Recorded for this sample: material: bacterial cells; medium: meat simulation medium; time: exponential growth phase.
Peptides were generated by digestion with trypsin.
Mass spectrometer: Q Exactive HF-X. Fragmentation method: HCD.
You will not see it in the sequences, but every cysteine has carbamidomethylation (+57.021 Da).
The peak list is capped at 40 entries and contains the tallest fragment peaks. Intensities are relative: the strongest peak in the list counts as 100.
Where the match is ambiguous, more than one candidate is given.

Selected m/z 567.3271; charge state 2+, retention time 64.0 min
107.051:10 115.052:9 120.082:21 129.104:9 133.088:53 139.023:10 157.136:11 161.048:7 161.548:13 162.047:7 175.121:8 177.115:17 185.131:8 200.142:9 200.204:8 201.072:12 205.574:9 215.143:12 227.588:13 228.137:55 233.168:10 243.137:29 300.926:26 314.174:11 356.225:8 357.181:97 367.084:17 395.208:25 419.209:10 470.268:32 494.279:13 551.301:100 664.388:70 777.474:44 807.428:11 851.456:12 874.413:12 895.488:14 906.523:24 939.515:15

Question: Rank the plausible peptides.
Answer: {"[Carbamyl]-ALELIGVGYR": "90%"}

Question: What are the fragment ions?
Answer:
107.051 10 ?
115.052 9 b1
120.082 21 ?
129.104 9 ?
133.088 53 ?
139.023 10 ?
157.136 11 ?
161.048 7 ?
161.548 13 ?
162.047 7 ?
175.121 8 y1
177.115 17 ?
185.131 8 ?
200.142 9 a2
200.204 8 ?
201.072 12 ?
205.574 9 ?
215.143 12 internal-LE-CO
227.588 13 ?
228.137 55 b2
233.168 10 ?
243.137 29 internal-LE
300.926 26 ?
314.174 11 ?
356.225 8 internal-LEL
357.181 97 b3
367.084 17 ?
395.208 25 y3
419.209 10 ?
470.268 32 b4
494.279 13 y4
551.301 100 y5
664.388 70 y6
777.474 44 y7
807.428 11 ?
851.456 12 ?
874.413 12 ?
895.488 14 ?
906.523 24 y8
939.515 15 ?